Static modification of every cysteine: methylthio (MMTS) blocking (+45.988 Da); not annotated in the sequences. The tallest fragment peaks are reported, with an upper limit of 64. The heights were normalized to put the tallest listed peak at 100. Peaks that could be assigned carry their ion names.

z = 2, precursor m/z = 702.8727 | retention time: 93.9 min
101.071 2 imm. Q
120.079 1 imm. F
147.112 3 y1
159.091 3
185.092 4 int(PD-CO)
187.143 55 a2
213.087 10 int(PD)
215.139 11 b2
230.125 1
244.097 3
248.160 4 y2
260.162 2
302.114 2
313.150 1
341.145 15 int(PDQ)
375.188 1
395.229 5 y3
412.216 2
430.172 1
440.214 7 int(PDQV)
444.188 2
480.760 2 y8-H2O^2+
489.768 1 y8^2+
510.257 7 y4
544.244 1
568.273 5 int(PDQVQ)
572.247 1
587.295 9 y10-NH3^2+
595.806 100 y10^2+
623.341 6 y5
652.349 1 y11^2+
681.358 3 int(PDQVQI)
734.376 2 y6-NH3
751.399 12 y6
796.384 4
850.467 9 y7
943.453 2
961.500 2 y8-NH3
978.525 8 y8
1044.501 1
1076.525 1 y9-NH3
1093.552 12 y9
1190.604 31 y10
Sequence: TIPDQVQIDFTK
Estimated confidence: 99%
Modified residues: none; Chemical formula: C63H101N15O21; Calculated mass: 1403.7296 Da; Precursor error: +0.9 ppm; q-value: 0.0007; Protein's organism: Heligmosomoides polygyrus; Neutral mass: 1403.731 Da; Order taken from the database: none

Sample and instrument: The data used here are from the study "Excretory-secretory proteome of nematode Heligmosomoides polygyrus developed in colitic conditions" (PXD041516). The sample was prepared from Heligmosomoides polygyrus bakeri. The sample: material: excretory-secretory products; time: L4 stage (6 days post infection). The protein sample was treated with trypsin for digestion. Recorded on LTQ Orbitrap Elite.